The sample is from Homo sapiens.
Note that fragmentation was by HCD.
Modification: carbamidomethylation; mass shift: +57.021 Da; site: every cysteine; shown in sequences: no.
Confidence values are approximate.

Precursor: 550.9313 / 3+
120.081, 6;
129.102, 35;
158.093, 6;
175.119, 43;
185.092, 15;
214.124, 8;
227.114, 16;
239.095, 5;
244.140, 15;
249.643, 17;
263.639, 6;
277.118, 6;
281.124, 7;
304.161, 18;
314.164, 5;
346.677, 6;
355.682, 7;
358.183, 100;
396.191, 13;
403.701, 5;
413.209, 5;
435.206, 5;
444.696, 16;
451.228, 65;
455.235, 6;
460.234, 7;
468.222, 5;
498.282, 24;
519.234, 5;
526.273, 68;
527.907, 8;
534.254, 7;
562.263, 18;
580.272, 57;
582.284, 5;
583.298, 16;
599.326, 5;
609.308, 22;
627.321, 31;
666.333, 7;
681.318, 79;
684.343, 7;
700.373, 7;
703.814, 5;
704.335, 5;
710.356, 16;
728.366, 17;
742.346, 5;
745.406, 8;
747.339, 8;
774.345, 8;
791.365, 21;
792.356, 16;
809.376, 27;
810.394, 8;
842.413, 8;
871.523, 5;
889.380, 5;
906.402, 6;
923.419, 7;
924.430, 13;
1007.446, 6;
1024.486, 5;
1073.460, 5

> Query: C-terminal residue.
Arginine (R).

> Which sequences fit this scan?
SRNPATTNQTEFER
Assignment confidence: 99%

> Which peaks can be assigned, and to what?
mz,ion
120.08,Imm-F
158.09,y1-17
175.12,y1
227.11,b2-17
244.14,b2
263.64,b5^2
277.12,internal EF
304.16,y2
314.16,b6^2
355.68,b7-18^2
358.18,b3
396.19,y6-18^2
451.23,y3
455.24,b4
526.27,b5
562.26,y4-18
580.27,y4
599.33,a6
609.31,b6-18
627.32,b6
681.32,y5
700.37,a7
704.34,y12^2
710.36,b7-18
728.37,b7
791.37,y6-18
792.36,y6-17
809.38,y6
842.41,b8
906.40,y7-17
923.42,y7
1007.45,y8-17

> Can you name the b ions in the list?
b2, b3, b4, b5, b6, b7 and b8.

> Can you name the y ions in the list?
y1, y2, y3, y4, y5, y6, y7 and y12.